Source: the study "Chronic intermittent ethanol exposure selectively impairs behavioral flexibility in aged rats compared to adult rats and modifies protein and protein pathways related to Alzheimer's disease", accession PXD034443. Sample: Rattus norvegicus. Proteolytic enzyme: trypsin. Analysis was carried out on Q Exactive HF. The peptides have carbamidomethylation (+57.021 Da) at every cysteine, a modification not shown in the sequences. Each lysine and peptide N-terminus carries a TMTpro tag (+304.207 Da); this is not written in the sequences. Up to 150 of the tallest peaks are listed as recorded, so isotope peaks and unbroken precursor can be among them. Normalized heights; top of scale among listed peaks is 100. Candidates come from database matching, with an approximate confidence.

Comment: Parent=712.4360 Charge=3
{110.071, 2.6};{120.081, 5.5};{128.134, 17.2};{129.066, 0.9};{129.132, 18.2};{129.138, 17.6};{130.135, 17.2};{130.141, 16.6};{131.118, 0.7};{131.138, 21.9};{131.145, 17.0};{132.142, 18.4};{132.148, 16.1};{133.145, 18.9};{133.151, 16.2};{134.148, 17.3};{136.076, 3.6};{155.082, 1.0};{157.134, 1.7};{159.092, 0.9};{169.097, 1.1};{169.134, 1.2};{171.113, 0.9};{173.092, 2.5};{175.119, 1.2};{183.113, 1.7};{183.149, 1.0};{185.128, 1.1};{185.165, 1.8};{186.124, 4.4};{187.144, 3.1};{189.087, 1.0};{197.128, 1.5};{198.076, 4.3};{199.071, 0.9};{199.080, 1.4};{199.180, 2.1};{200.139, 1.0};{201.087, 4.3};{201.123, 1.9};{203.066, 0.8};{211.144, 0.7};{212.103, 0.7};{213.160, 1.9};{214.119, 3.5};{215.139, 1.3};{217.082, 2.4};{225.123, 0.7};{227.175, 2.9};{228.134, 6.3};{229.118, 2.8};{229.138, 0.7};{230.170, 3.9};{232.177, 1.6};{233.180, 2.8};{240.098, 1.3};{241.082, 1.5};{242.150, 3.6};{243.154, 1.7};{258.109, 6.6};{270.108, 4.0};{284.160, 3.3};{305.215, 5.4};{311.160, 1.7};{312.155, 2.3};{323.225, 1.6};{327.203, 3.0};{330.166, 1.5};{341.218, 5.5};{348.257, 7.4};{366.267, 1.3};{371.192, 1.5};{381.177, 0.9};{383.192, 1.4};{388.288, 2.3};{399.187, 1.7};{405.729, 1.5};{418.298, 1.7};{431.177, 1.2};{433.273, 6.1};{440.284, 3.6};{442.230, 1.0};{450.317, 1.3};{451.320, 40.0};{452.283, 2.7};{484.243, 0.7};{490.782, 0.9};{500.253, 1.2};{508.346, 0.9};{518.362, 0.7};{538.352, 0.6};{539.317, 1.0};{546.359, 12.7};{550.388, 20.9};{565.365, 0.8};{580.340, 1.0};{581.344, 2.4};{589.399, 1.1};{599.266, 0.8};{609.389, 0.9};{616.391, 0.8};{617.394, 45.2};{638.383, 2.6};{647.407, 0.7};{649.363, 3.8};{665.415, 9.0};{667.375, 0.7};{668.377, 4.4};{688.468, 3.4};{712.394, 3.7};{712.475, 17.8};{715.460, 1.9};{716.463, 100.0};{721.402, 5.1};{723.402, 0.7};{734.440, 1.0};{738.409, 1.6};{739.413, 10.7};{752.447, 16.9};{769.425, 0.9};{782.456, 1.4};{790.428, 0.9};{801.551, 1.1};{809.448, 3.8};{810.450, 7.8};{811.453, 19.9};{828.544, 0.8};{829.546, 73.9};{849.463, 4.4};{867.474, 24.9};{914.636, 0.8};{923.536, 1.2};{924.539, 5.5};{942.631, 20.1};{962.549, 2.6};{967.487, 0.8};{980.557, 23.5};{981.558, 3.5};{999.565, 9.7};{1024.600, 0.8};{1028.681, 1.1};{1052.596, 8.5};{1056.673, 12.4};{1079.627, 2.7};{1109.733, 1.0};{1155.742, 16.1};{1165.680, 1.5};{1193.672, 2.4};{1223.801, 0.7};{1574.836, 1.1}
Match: QLAVLLNVLDSDVK, probability 99%
Molecular formula: C84[13C]14H169N19[15N]4O28
Theoretical neutral mass: 2134.2859 Da
Precursor mass error: +0.1 ppm
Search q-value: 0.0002
Residues whose order the peaks leave open: none
Interpreted peaks: 451.32: y1; 550.39: y2; 665.42: y3; 752.45: y4; 867.47: y5; 980.56: y6; 490.78: y6^2+; 1079.63: y7; 1193.67: y8; 433.27: b1; 546.36: b2; 617.39: b3; 716.46: b4; 829.55: b5; 942.63: b6; 1056.67: b7; 1155.74: b8; 647.41: y3-H2O; 734.44: y4-H2O; 849.46: y5-H2O; 962.55: y6-H2O; 518.36: a2; 589.40: a3; 688.47: a4; 801.55: a5; 914.64: a6; 1028.68: a7; 157.13: LA-CO internal; 171.11: AV internal; 185.13: LA internal; 185.17: VL-CO internal; 186.12: NV-CO internal; 199.18: LL-CO internal; 200.14: LN-CO internal; 201.12: LD-CO internal; 203.07: DS internal; 213.16: VL internal; 214.12: NV internal; 227.18: LL internal; 228.13: LN internal; 229.12: LD internal; 327.20: LNV internal; 341.22: LLN internal; 431.18: LDSD internal; 440.28: VLLN internal; 442.23: NVLD internal; 305.22: cleaved tag; 128.13: tag reporter; 129.13: tag reporter; 129.14: tag reporter; 130.14: tag reporter; 130.14: tag reporter; 131.14: tag reporter; 131.15: tag reporter; 132.14: tag reporter; 132.15: tag reporter; 133.15: tag reporter; 133.15: tag reporter; 134.15: tag reporter; 229.14: LN internal isotope; 981.56: y6 isotope